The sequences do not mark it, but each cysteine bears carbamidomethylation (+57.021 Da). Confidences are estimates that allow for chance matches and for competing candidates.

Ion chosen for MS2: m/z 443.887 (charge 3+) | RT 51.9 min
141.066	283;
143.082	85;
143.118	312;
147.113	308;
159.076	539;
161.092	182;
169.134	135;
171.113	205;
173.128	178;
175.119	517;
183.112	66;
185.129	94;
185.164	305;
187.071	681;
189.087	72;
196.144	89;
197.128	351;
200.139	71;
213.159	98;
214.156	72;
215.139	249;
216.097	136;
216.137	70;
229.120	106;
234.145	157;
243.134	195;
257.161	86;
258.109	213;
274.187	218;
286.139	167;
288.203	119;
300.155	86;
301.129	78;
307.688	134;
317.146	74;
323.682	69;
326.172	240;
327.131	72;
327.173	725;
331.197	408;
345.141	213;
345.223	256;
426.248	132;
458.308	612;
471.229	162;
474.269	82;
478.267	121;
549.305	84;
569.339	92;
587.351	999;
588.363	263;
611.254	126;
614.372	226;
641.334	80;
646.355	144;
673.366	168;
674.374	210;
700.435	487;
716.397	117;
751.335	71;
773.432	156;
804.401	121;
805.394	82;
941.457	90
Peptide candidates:
#1 TSSIHYYFPSK (probable, 90%)
Modifications: none; Formula: C63H88N14O18; Theoretical neutral mass: 1328.6401 Da; Explained intensity: 15%; Precursor neutral mass: 1328.639 Da; Stretches of unproven order: T1-S2, S3-I4
Ion assignments:
141.066	283 <n/a>;
143.082	85 <n/a>;
143.118	312 <n/a>;
147.113	308 <y(1)>;
159.076	539 <n/a>;
161.092	182 <a(2)>;
169.134	135 <n/a>;
171.113	205 <n/a>;
173.128	178 <n/a>;
175.119	517 <n/a>;
183.112	66 <n/a>;
185.129	94 <n/a>;
185.164	305 <n/a>;
187.071	681 <n/a>;
189.087	72 <b(2)>;
196.144	89 <n/a>;
197.128	351 <n/a>;
200.139	71 <n/a>;
213.159	98 <n/a>;
214.156	72 <n/a>;
215.139	249 <n/a>;
216.097	136 <n/a>;
216.137	70 <y(2)-H2O>;
229.120	106 <n/a>;
234.145	157 <y(2)>;
243.134	195 <n/a>;
257.161	86 <n/a>;
258.109	213 <b(3)-H2O>;
274.187	218 <n/a>;
286.139	167 <n/a>;
288.203	119 <n/a>;
300.155	86 <n/a>;
301.129	78 <n/a>;
307.688	134 <n/a>;
317.146	74 <n/a>;
323.682	69 <n/a>;
326.172	240 <n/a>;
327.131	72 <n/a>;
327.173	725 <n/a>;
331.197	408 <y(3)>;
345.141	213 <n/a>;
345.223	256 <n/a>;
426.248	132 <n/a>;
458.308	612 <n/a>;
471.229	162 <y(7) 2+>;
474.269	82 <n/a>;
478.267	121 <y(4)>;
549.305	84 <n/a>;
569.339	92 <n/a>;
587.351	999 <n/a>;
588.363	263 <n/a>;
611.254	126 <n/a>;
614.372	226 <n/a>;
641.334	80 <y(5)>;
646.355	144 <n/a>;
673.366	168 <n/a>;
674.374	210 <n/a>;
700.435	487 <n/a>;
716.397	117 <n/a>;
751.335	71 <n/a>;
773.432	156 <n/a>;
804.401	121 <y(6)>;
805.394	82 <n/a>;
941.457	90 <y(7)>

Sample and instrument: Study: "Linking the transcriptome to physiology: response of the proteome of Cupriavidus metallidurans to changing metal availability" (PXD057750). Organism: Cupriavidus metallidurans CH34. Experimental condition: medium: Tris-buffered mineral salt medium with sodium gluconate. Digestion of the proteins employed trypsin. Acquired on Orbitrap Exploris 480 with HCD.